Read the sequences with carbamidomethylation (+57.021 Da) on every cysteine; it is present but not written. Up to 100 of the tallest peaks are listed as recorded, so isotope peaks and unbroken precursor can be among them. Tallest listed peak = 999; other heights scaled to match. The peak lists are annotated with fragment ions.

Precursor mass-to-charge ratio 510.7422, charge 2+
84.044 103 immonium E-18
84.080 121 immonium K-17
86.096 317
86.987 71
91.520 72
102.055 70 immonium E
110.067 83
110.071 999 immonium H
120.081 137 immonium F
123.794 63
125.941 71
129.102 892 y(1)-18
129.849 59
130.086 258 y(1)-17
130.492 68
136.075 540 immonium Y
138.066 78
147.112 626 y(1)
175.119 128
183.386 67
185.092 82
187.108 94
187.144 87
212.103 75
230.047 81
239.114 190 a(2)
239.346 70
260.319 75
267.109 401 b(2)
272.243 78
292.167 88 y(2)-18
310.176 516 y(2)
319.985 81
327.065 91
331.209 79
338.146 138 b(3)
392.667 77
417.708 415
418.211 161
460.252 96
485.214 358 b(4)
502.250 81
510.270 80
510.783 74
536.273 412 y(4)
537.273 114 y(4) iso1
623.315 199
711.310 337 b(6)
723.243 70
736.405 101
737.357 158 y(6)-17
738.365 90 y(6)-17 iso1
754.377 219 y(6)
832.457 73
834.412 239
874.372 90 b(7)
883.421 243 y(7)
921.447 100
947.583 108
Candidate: HEAFPEYK
Estimated confidence: 99%
PTMs: none | Intensity explained: 65% | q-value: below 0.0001 | From protein: DNA polymerase I (polA, A0AAJ3V8G6) | Location: 67-74 | Precursor neutral mass: 1019.470 Da

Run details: Sampled organism(s): Prevotella intermedia ATCC 25611 = DSM 20706. Prevotella intermedia was fractionated into membrane, soluble, detergent-extracted inner membrane and outer membrane vesicle samples to characterise its O-glycoproteome. Some membrane and vesicle samples were partially deglycosylated with trifluoromethanesulfonic acid. Proteins were separated by SDS-PAGE into 12 gel segments, digested and analysed by LC-MS/MS. Conditions of this sample: strain: ATCC 25611. Proteolysis was carried out with trypsin. Instrument for these spectra: Orbitrap Fusion Lumos.